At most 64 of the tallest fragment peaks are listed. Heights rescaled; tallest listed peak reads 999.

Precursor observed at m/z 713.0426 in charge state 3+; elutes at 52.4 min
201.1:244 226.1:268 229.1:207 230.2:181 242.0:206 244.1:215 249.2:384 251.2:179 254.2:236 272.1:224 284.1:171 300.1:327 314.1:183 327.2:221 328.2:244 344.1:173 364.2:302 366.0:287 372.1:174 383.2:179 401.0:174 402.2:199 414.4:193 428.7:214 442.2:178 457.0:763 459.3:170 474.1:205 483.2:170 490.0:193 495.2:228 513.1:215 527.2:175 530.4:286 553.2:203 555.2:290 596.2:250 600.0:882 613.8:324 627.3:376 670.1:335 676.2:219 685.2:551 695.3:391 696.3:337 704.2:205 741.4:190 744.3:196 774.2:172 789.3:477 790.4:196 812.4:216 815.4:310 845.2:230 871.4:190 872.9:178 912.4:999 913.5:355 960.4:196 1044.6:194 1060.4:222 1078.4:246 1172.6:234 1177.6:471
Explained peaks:
y2-H2O	226.1
y2	244.1
y7^2+	344.1
y4	372.1
b5	490.0
y11^2+	530.4
b7	676.2
y8	744.3
b8	789.3
b8 isotope	790.4
y9	815.4
y10	912.4
y10 isotope	913.5
b11	1078.4
Interpretation: GVHPVDALMSAFPAGTLTGAPK (confidence 90%)
PTMs: none
Molecular formula: C96H153N25O28S
Calculated monoisotopic mass: 2136.1038 Da
Explained intensity: 24%
Bond coverage: 10 of 21
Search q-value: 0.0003
Taxon: Bacillus subtilis
Observed mass: 2136.106 Da
Order not fixed by the main ion series: G1-V5, D6-A7, M9-A11, T16-T18, G19-A20, P21-K22

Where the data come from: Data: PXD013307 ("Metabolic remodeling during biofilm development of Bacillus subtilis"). Sample: Bacillus subtilis subsp. subtilis NCIB 3610 = ATCC 6051 = DSM 10. Recorded for this sample: strain: NCIB 3610; material: pellicle biofilm cells; time: 28 h. Cleavage enzyme: trypsin. MS2 fragmentation method: HCD. Fragments were measured at unit resolution, so match them within 0.5 m/z.